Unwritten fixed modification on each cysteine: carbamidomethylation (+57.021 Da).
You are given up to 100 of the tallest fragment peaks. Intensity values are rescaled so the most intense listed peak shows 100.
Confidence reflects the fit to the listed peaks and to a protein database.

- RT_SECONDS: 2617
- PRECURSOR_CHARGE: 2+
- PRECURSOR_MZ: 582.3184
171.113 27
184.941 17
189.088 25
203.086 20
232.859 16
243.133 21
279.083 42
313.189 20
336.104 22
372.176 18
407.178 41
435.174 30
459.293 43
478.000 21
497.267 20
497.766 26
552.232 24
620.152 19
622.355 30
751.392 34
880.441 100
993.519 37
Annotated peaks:
ion	m/z
y4	459.293
y5 +Y	622.355
y6 +E	751.392
y7 +E	880.441
y8 +I	993.519
y8 2+	497.267
b2 +GL	171.113
int. IE	243.133
int. PSK	313.189
int. IEE	372.176
y8 2+ isotope	497.766
Candidate sequences:
* GLIEEYPSKK	0.99
Modifications: none
Theoretical neutral mass: 1162.6234 Da
Error: -1.0 ppm
Bonds covered: 5 of 9
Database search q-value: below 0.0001
Neutral mass: 1162.622 Da
Order not fixed by the main ion series: G1-L2, P7-K10

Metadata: Sample organism: Aquifex aeolicus. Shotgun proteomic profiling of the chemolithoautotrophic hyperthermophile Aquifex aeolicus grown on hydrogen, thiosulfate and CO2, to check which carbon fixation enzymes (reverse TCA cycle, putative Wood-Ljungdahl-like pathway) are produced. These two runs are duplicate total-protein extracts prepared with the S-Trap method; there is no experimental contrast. The digest was prepared with trypsin. The mass spectrometer used was Q Exactive, with HCD as the fragmentation method.